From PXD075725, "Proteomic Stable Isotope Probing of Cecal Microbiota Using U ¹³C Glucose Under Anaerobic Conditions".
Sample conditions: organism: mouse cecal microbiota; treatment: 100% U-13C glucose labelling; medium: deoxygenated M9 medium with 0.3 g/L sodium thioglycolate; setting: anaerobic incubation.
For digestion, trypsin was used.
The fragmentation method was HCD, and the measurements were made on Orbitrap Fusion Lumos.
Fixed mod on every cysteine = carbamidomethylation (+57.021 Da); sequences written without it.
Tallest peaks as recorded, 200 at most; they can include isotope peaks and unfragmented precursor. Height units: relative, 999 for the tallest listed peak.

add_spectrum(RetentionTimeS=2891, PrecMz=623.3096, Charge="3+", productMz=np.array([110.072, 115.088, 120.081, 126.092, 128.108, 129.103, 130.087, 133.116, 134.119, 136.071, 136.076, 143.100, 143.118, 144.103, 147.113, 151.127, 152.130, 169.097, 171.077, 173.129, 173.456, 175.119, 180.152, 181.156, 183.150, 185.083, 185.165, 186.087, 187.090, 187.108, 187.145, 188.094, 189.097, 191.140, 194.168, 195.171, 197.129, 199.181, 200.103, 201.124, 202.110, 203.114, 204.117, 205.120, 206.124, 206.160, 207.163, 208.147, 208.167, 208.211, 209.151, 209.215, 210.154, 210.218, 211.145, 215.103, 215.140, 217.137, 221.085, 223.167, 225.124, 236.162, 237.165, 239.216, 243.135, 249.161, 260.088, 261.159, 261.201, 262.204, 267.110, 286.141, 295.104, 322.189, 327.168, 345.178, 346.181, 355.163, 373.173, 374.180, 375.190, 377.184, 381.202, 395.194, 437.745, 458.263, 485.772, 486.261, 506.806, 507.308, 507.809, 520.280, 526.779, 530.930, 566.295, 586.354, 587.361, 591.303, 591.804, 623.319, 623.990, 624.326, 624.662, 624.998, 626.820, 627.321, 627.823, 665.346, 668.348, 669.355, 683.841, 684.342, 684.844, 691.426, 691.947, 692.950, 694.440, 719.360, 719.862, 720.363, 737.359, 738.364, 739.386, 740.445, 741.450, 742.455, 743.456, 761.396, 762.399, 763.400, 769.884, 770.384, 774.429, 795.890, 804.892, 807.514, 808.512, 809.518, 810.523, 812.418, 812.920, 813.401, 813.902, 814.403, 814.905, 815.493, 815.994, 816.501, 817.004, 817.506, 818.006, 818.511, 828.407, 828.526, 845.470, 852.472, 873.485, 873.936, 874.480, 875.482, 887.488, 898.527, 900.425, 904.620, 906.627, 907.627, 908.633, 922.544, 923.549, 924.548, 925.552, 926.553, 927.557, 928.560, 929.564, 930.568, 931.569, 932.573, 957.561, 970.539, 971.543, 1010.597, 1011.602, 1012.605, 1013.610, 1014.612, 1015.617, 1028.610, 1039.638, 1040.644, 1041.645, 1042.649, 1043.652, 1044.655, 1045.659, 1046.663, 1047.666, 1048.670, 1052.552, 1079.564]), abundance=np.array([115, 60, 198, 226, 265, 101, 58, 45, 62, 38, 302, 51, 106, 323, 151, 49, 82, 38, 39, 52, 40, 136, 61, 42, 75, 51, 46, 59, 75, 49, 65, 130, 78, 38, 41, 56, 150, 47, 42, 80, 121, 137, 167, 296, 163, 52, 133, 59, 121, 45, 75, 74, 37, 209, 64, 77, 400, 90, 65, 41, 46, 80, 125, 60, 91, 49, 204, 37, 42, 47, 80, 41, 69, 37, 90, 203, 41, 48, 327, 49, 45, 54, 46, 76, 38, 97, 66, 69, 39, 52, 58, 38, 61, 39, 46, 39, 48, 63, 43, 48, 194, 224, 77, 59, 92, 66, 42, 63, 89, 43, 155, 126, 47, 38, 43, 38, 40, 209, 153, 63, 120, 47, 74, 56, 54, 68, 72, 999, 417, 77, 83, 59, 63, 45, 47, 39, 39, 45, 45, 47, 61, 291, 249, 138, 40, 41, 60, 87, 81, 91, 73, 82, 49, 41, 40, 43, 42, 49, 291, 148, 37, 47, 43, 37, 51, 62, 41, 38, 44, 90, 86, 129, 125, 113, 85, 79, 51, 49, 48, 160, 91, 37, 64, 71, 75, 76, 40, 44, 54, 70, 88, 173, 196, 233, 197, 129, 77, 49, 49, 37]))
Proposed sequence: EISTANAEAELAHDIQR (99%)
Modified residues: none | Molecular formula: C77H126N24O30 | Precursor mass error: -0.1 ppm | Matched intensity: 17% | Bond coverage: 11 of 16 | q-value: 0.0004 | Observed mass: 1866.907 Da | Order taken from the database: E1-I2, A9-E10, H13-Q16
Annotated peaks: {"110.072": "imm(H)", "175.119": "y1", "215.140": "a2", "225.124": "b2-H2O", "243.135": "b2", "526.779": "y9²⁺", "591.303": "y10²⁺", "591.804": "y10²⁺ iso1", "626.820": "y11²⁺", "627.321": "y11²⁺ iso1", "627.823": "y11²⁺ iso2", "668.348": "y5", "669.355": "y5 iso1", "683.841": "y12²⁺", "684.342": "y12²⁺ iso1", "684.844": "y12²⁺ iso2", "719.360": "y13²⁺", "719.862": "y13²⁺ iso1", "720.363": "y13²⁺ iso2", "739.386": "y6", "769.884": "y14²⁺", "770.384": "y14²⁺ iso1", "804.892": "y15-NH3²⁺", "813.401": "y15²⁺", "813.902": "y15²⁺ iso1", "814.403": "y15²⁺ iso2", "814.905": "y15²⁺ iso3", "852.472": "y7", "1052.552": "y9"}